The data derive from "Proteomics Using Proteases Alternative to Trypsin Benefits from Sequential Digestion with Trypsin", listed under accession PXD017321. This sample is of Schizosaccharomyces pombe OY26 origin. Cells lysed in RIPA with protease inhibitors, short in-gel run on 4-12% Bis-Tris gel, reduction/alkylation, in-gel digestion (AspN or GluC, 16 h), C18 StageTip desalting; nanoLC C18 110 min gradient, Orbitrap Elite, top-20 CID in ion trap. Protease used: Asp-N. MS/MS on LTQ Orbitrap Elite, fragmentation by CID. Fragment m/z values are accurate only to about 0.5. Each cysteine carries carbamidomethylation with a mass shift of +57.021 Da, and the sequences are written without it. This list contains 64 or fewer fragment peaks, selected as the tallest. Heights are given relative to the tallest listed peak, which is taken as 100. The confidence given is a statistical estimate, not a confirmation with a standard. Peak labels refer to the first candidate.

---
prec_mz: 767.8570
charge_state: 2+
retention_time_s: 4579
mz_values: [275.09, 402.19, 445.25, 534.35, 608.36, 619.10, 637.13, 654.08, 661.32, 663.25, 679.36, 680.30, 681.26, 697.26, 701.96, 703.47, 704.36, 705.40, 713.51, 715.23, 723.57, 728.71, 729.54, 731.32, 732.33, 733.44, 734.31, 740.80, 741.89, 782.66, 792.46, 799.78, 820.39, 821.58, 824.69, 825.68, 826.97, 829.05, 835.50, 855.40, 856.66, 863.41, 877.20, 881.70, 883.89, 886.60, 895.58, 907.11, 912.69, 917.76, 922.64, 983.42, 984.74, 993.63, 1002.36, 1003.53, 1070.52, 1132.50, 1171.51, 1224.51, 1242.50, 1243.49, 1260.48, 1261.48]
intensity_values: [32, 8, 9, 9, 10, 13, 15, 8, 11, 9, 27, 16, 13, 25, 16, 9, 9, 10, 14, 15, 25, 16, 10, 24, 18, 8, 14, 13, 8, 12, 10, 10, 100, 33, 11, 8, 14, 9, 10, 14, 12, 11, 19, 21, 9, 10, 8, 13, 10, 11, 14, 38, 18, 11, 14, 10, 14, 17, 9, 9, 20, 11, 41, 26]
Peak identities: 275.09: y2; 445.25: y4; 608.36: y5; 697.26: b6-H2O; 715.23: b6; 820.39: y7; 821.58: y7 iso1; 983.42: y8; 1070.52: y9; 1171.51: y10; 1242.50: b11-H2O; 1243.49: b11-H2O iso1; 1260.48: b11; 1261.48: b11 iso1
Potential peptides:
- DFTTSYPDYAVKQ (secure, 99%)
Precursor mass error: +0.5 ppm; Backbone bonds with an ion: 7 of 12; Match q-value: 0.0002; Protein's organism: Schizosaccharomyces pombe; Measured neutral mass: 1533.699 Da; Stretches of unproven order: D1-T3, P7-D8, A10-V11, K12-Q13